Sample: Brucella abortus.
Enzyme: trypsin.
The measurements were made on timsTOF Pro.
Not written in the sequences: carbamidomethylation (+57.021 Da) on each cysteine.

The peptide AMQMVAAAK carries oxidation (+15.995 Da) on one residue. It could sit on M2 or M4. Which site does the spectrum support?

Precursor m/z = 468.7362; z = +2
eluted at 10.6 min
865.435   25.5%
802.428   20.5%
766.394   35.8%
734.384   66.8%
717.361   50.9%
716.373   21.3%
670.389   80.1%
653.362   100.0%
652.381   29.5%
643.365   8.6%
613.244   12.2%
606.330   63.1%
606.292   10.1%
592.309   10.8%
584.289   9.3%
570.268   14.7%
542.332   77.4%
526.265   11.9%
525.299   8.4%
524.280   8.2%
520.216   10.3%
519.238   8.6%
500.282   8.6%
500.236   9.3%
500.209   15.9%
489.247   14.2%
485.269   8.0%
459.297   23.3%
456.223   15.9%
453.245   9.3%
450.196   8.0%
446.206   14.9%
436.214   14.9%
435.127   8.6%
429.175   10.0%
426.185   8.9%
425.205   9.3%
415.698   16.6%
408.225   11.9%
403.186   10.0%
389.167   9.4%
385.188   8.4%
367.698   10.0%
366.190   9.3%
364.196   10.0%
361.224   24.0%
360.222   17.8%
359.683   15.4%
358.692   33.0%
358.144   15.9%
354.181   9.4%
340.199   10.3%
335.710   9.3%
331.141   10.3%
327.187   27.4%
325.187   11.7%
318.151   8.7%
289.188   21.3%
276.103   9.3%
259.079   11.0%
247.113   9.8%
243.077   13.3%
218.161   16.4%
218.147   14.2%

Site: M4. Peptide: AMQM[Oxidation]VAAAK. The site that agrees with b_3 at 331.141, y_6 at 606.330 and y_7 at 734.384 is M4 and not M2.

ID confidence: confident, 99%
Assigned peaks:
* 218.147 = y_2
* 289.188 = y_3
* 360.222 = y_4
* 459.297 = y_5
* 606.330 = y_6
* 734.384 = y_7
* 367.698 = y_7 2+
* 865.435 = y_8
* 331.141 = b_3
* 542.332 = y_6-CH4SO
* 670.389 = y_7-CH4SO
* 717.361 = y_7-NH3
* 584.289 = b_6-CH4SO
* 318.151 = int. M[Oxidation]VA
* 446.206 = int. QM[Oxidation]VA